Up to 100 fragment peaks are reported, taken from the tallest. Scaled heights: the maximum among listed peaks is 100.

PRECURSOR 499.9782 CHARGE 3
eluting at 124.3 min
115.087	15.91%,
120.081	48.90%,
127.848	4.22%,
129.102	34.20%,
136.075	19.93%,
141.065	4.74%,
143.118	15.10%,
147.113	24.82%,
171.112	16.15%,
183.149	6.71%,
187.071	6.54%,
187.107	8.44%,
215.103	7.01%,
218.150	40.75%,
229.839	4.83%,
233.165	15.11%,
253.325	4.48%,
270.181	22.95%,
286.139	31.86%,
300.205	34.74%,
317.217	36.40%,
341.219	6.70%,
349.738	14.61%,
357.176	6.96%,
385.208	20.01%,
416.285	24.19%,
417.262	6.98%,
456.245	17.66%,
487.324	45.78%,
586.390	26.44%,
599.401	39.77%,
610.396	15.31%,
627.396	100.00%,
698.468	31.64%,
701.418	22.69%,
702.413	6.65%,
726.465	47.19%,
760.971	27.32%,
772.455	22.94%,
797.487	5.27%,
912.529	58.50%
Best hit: FLRPLVADVAVVAK
Estimated confidence: 99%
Mass error: +3.3 ppm
Fragment matches: {"147.11": "y1 +K", "218.15": "y2 +A", "317.22": "y3 +V", "416.29": "y4 +V", "487.32": "y5 +A", "586.39": "y6 +V", "701.42": "y7 +D", "772.46": "y8 +A", "417.26": "b3 +FLR", "627.40": "b5 +PL", "726.47": "b6 +V", "912.53": "b8 +AD", "129.10": "y1-H2O", "233.17": "a2", "599.40": "a5", "698.47": "a6", "143.12": "VA-CO internal", "171.11": "VA internal", "187.07": "AD internal", "187.11": "DV-CO internal", "215.10": "DV internal", "270.18": "VAV internal", "286.14": "VAD internal", "341.22": "AVVA internal", "357.18": "ADVA internal", "385.21": "VADV internal", "120.08": "imm(F)"}

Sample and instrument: Protease for the digest: trypsin. Measured on Q Exactive.